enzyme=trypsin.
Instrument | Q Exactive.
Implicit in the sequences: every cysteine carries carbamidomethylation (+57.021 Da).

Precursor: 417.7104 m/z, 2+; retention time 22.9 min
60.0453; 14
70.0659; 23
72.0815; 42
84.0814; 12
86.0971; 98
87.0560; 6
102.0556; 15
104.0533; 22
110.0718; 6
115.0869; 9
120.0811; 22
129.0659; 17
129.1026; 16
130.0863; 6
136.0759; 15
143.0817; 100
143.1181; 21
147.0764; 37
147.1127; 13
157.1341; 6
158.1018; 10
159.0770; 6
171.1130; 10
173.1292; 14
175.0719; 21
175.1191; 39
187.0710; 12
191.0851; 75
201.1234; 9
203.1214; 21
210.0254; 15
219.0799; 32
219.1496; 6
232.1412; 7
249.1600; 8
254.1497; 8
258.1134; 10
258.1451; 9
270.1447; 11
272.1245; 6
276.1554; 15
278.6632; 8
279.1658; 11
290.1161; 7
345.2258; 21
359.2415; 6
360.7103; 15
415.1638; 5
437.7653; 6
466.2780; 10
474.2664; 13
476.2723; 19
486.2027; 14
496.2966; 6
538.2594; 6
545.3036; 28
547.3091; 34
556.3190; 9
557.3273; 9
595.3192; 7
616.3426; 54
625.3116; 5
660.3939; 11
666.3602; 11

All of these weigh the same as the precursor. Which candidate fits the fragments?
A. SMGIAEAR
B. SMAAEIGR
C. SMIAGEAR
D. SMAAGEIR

B, SMAAEIGR. Per candidate, the matched b and y ions number 3 for A, 8 for B, 3 for C and 6 for D.

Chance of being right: 99%
What each peak is: [(175.1191, "y1"), (232.1412, "y2"), (345.2258, "y3"), (474.2664, "y4"), (545.3036, "y5"), (616.3426, "y6"), (219.0799, "b2"), (290.1161, "b3"), (60.0453, "a1"), (191.0851, "a2"), (272.1245, "internal-AAE"), (86.0971, "L/I immonium"), (102.0556, "E immonium"), (104.0533, "M immonium")]